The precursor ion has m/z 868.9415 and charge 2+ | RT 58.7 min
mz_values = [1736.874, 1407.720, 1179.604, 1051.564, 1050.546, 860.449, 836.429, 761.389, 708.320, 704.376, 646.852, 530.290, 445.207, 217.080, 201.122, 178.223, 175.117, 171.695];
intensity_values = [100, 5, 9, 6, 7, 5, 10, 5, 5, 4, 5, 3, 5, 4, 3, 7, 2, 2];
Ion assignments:
y(1): 175.117
y(5): 708.320
y(6): 836.429
y(8): 1050.546
y(9): 1179.604
y(10)^2: 646.852
y(11): 1407.720
b(2): 217.080
prec: 1736.874
What it could be:
* SEIDLETIKQEFER - very strong
PTMs: none
Molecular formula: C75H121N19O28
Calculated monoisotopic mass: 1735.8628 Da
Precursor mass error: +3.2 ppm
Share of listed intensity explained: 79%

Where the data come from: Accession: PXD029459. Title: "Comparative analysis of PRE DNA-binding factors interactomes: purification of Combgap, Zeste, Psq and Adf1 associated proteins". This sample is of Drosophila melanogaster origin. Affinity purification coupled to mass spectrometry was used to identify proteins associated with four Polycomb Response Element DNA-binding factors (Combgap, Psq, Zeste and Adf1) in Drosophila. Nuclear extracts from S2 cells were immunoprecipitated with polyclonal antibodies against each factor or with non-immune rabbit IgG as a control, each in triplicate. Conditions of this sample: strain: S2 cells; material: nuclear extract; extract: immunoprecipitation eluate. Proteins were cut into peptides with trypsin. Note that the instrument was Orbitrap Fusion Lumos.